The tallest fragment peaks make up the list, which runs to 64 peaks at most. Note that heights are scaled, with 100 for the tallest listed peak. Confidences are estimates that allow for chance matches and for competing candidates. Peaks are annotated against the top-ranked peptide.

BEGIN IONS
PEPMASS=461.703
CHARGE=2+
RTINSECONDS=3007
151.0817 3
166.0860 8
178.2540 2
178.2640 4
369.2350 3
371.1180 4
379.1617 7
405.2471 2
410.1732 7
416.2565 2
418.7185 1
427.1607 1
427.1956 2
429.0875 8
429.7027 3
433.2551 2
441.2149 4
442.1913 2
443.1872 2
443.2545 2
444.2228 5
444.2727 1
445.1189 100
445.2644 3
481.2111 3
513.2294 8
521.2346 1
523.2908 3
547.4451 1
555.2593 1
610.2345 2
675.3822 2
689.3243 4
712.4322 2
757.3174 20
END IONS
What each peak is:
166.0860: y1 +F
410.1732: y3 +PM[+15.9949]
481.2111: y4 +A
442.1913: b5
513.2294: b6 +A
757.3174: b8 +PM[+15.9949]
429.7027: precursor-CH4SO²⁺
Call: APSADAPM[+15.9949]F
ID confidence: 90%
Competing matches: n/a
Mods: oxidation on M8
Theoretical neutral mass: 921.3902 Da
Bonds covered: 3 of 8
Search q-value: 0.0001
Source protein: Glyceraldehyde-3-phosphate dehydrogenase (GAPDH, P04406)
Position in protein: 123-131
Protein's organism: Homo sapiens
Neutral mass: 921.391 Da
Residues whose order the peaks leave open: A1-D5, P7-M8

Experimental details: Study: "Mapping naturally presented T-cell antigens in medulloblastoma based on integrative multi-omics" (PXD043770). Sample organism: Homo sapiens. Experimental condition: material: brain tumor tissue; clinical group: medulloblastoma; extract: HLA class I immunoprecipitation (W6/32). The peptides went into the measurement without being digested by a protease. Spectra were recorded on Orbitrap Fusion Lumos using CID fragmentation.